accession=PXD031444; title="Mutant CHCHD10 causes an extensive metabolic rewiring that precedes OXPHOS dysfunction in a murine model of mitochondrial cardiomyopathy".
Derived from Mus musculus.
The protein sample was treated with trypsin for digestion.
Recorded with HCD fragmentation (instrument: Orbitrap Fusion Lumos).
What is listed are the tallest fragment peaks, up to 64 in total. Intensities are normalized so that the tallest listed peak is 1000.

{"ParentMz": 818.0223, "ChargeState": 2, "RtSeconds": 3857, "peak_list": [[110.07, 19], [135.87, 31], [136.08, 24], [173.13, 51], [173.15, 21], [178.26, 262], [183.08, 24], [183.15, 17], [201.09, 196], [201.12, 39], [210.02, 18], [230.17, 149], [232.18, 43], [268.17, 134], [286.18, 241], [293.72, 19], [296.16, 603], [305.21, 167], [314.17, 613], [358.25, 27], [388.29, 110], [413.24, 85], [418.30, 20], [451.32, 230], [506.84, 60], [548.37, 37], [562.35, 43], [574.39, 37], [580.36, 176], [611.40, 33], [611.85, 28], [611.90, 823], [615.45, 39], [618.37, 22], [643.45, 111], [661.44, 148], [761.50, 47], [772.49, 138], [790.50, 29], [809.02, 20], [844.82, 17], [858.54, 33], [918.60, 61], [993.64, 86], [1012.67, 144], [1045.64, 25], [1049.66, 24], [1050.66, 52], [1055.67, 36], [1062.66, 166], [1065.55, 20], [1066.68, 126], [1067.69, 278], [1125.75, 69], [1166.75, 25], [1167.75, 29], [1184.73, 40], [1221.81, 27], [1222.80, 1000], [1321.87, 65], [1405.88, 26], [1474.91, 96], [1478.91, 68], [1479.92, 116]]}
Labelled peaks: int(SL-28) 173.13 | b2-18 183.08 | b2 201.09 | int(SL) 201.12 | a3 286.18 | b3-18 296.16 | intact tag 305.21 | b3 314.17 | b4 413.24 | y1 451.32 | y2-18 562.35 | y2 580.36 | y5(2+) 611.90 | int(PLK[TMTpro]) 643.45 | y6(2+) 661.44 | y8(2+) 761.50 | int(PLK[TMTpro]E) 772.49 | p-18(2+) 809.02 | y3 1012.67 | b7 1055.67 | y4 1125.75 | b8 1184.73 | y5 1222.80 | y6 1321.87
Sequence: [Acetyl]-ASLVPLK[TMTpro]EK[TMTpro]
Probability: 99%
Alternatives: none close
Chemical formula: C63[13C]14H133N13[15N]4O20 | Theoretical neutral mass: 1634.0264 Da | Precursor error: +2.2 ppm | Explained intensity: 68% | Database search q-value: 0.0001 | Precursor neutral mass: 1634.030 Da | Order not fixed by the main ion series: none